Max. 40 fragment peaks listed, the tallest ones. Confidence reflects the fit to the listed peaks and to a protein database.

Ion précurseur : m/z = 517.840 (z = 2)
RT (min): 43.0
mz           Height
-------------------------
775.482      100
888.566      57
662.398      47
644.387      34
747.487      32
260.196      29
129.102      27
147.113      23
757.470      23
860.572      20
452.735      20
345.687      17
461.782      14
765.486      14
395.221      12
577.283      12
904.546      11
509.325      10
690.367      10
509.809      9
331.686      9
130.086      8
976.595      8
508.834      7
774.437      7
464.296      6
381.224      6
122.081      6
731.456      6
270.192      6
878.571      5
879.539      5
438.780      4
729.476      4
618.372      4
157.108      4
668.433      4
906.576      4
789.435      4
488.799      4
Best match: RLPPPTILK
Estimated confidence: 99%
PTMs: none | Theoretical neutral mass: 1033.6648 Da | Intensity explained: 71% | Bonds covered: 7 of 8 | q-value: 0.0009 | From protein: DNA-directed RNA polymerase III subunit RPC1 (POLR3A, O14802) | Location: 582-590 | Measured neutral mass: 1033.665 Da
Matched peaks:
mz,ion
129.102,y1-H2O
130.086,y1-NH3
147.113,y1
260.196,y2
270.192,b2
464.296,b4
508.834,prec-H2O 2+
509.325,prec-NH3 2+
644.387,b6-H2O
662.398,b6
668.433,y6
747.487,a7
757.470,b7-H2O
765.486,y7
775.482,b7
860.572,a8
878.571,y8
888.566,b8

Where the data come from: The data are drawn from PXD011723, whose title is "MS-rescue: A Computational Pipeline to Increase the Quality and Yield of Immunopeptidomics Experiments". Organism of origin: Homo sapiens. The peptides under study were measured in the absence of a protease digestion step. The spectra were recorded on Orbitrap Fusion Lumos.